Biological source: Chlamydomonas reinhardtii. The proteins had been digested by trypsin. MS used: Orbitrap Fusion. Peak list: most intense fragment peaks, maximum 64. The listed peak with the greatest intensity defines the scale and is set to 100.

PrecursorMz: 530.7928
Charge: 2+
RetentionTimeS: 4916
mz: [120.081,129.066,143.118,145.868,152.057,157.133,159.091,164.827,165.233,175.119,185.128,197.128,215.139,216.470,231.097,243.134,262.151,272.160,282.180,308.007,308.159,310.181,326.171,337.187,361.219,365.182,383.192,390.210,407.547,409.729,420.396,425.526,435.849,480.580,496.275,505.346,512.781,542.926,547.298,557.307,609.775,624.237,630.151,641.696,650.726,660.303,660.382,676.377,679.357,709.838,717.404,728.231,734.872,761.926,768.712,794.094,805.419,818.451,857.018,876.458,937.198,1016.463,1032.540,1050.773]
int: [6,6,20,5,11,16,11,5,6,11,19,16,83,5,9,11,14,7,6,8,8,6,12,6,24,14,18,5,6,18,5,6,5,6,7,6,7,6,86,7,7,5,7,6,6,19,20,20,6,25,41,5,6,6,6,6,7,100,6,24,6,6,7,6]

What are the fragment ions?
y1+ = 175.12, y2+ = 262.15, y3+ = 361.22, y4+ = 547.30, y5+ = 660.38, y6+ = 717.40, y7+ = 818.45, y7++ = 409.73, b2+ = 243.13, b3-H2O+ = 326.17, b4-H2O+ = 383.19, b5-H2O+ = 496.28, a2+ = 215.14, ITG internal = 272.16, imm(W) = 159.09

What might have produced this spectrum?
EITGLWVSR [99%]

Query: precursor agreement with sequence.
Calculated m/z 530.7929 implies an error of -0.2 ppm.

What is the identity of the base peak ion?
m/z 818.451 is identified as y7+, representing the last 7 residues (TGLWVSR), charge 1+.